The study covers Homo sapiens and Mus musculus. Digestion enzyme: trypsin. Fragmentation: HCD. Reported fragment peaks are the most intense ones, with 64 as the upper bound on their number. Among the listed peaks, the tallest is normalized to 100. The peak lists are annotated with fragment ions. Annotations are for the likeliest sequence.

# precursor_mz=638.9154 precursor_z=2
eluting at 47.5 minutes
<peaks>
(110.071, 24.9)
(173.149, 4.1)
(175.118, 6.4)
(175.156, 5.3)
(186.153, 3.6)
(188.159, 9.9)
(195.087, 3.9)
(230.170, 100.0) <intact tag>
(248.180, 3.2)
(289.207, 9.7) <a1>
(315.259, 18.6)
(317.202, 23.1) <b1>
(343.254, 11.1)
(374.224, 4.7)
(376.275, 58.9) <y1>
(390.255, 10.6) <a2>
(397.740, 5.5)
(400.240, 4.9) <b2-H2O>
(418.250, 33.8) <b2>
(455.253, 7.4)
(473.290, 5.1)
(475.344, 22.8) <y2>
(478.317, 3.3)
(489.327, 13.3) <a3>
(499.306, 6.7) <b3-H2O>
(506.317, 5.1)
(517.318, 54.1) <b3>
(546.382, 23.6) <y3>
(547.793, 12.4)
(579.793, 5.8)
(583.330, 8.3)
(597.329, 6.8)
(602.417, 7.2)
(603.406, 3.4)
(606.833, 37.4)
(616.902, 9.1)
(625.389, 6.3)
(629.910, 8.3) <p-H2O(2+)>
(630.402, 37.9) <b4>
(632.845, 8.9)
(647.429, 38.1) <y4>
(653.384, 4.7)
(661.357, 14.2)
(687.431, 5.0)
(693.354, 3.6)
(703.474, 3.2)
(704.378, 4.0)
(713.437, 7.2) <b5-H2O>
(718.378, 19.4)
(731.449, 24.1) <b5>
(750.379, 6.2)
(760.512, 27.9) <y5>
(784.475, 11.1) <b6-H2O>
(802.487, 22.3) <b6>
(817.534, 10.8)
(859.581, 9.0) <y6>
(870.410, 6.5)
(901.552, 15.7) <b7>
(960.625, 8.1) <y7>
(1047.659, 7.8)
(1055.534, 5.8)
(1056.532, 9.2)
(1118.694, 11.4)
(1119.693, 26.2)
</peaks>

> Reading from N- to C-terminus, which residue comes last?
K, lysine.

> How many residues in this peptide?
8 amino acid residues.

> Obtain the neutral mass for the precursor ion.
In daltons, 1275.816, from (m/z − 1.00728) × 2.

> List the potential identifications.
  (tmt)-STVITAVK(tmt), near certain, 99%

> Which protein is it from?
Cullin-associated NEDD8-dissociated protein 2 (CAND2, O75155, Homo sapiens), residues 988 to 995 (not unique: other genes encoding it, 1).

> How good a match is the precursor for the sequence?
We calculate m/z 638.9157, so the error is -0.4 ppm.

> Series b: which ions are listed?
b1, b2, b3, b4, b5, b6 and b7.

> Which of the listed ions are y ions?
y1, y2, y3, y4, y5, y6 and y7.